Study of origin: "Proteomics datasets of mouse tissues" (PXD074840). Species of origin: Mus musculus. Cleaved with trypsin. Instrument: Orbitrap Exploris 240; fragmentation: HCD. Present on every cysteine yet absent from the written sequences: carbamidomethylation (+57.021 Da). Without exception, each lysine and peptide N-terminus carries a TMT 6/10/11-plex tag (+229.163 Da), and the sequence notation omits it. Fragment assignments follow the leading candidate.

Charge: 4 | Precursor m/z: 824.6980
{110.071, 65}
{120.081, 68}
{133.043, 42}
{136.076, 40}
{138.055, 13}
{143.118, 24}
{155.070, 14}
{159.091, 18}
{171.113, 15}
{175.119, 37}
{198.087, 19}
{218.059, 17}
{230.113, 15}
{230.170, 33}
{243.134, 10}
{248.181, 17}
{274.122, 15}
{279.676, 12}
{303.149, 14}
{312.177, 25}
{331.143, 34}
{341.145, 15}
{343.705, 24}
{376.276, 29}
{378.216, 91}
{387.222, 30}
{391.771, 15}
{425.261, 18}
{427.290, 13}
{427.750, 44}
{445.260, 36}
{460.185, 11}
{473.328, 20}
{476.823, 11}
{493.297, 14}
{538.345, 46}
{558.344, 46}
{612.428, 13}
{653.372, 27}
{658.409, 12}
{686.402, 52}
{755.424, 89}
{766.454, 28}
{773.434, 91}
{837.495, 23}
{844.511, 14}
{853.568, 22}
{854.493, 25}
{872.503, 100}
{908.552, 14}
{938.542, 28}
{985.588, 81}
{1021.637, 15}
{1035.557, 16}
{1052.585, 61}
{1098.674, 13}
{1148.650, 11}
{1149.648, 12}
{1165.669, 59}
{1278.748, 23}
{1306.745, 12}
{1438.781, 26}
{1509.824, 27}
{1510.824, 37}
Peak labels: 175.119 (y(1)), 312.177 (y(2)), 425.261 (y(3)), 538.345 (y(4)), 653.372 (y(5)), 766.454 (y(6)), 837.495 (y(7)), 938.542 (y(8)), 1052.585 (y(9)), 1165.669 (y(10)), 1278.748 (y(11)), 1438.781 (y(12)), 1509.824 (y(13)), 445.260 (b(2)), 558.344 (b(3)), 686.402 (b(4)), 773.434 (b(5)), 872.503 (b(6)), 985.588 (b(7)), 1098.674 (b(8)), 1035.557 (y(9)-NH3), 1148.650 (y(10)-NH3), 854.493 (b(6)-H2O), 658.409 (a(4)), 844.511 (a(6)), 143.118 (internal GI-CO), 171.113 (internal GI), 218.059 (internal CG), 230.113 (internal TQ), 243.134 (internal IE), 274.122 (internal LC), 331.143 (internal LCG), 460.185 (internal CGIE), 110.071 (imm(H)), 133.043 (imm(C(cam))), 230.170 (tag ion), 1149.648 (y(10)-NH3 13C), 1510.824 (y(13) 13C)
ID: SQLQSVLLCGIETQACILNTALDLLHR - secure
Modified residues: only the fixed ones
Calculated monoisotopic mass: 3294.7631 Da
Error: -0.1 ppm
From protein: Isochorismatase domain-containing protein 2A (Isoc2a, P85094)
Protein positions: 99-125
Precursor neutral mass: 3294.763 Da
Residues the ladder does not order: S1-Q2, C9-Q14